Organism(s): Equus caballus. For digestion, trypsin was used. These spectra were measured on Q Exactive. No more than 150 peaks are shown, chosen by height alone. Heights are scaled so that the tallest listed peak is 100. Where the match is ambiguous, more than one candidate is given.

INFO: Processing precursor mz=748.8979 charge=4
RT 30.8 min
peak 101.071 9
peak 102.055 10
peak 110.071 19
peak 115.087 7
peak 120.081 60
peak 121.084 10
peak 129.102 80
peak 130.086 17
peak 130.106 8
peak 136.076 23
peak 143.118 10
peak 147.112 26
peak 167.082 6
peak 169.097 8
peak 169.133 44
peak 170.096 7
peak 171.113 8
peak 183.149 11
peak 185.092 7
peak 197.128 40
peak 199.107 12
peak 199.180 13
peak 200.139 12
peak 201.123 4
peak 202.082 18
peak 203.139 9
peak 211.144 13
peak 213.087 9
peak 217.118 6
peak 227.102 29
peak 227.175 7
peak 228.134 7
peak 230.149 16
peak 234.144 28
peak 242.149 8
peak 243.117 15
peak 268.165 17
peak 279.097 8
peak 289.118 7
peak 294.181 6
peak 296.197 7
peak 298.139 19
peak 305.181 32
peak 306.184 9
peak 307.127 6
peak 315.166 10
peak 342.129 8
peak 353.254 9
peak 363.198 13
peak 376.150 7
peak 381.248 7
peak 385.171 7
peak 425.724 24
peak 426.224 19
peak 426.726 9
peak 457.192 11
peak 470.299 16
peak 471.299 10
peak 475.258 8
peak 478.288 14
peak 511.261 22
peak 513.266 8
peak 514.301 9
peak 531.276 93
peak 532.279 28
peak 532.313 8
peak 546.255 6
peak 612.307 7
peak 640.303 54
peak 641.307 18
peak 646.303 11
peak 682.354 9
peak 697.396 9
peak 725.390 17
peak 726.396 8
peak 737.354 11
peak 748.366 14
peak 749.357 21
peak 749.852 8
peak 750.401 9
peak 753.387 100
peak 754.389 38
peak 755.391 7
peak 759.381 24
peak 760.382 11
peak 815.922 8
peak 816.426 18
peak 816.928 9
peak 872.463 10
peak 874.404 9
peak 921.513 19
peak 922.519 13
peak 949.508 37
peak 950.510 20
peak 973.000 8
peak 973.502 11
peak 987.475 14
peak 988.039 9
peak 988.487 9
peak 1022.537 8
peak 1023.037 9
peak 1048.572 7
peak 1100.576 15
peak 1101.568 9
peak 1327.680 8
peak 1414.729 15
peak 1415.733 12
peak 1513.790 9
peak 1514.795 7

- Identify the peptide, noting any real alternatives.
  APRADELPVVSNLILDRNPYLDPEASK (secure)

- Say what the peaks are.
  b7 (753.387), y5 (531.276), y1-H2O (129.102), b6 (640.303), internal PV-CO (169.133), internal PV (197.128), b7 13C (754.389), b9 (949.508), y3 (305.181), internal PE (227.102), y2 (234.144), y5 13C (532.279), y1 (147.112), b8²⁺ (425.724), y7 (759.381), imm(Y) (136.076), b5 (511.261), b9 13C (950.510), internal PEA (298.139), b17-H2O²⁺ (921.513), b8²⁺ 13C (426.224), internal SN (202.082), b6 13C (641.307), a7 (725.390), y1-NH3 (130.086), b26-H2O²⁺ (1414.729), internal LP (211.144), internal LI-CO (199.180), internal PE-CO (199.107), internal NL-CO (200.139), internal LP-CO (183.149), y6 (646.303), y17²⁺ 13C (973.502), y7 13C (760.382), internal SNL (315.166), imm(E) (102.055), y15²⁺ (872.463), internal PRADEL (682.354), b8²⁺ 13C2 (426.726), internal DP (213.087), y3 13C (306.184), y18²⁺ 13C (1023.037), a7 13C (726.396), b9²⁺ (475.258), y5-H2O (513.266), y1-H2O 13C (130.106), y18²⁺ (1022.537), y17²⁺ (973.000), y14²⁺ (815.922), internal DPE (342.129), b2 (169.097), internal PVV (296.197), b10 (1048.572), internal PEAS (385.171), internal DP-CO (185.092), a6 (612.307), b7 13C2 (755.391), internal NL (228.134), internal LI (227.175), y2-NH3 (217.118)

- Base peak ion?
  The annotation at m/z 753.387 is b7, which stands for the first 7 residues (APRADEL), charge 1+.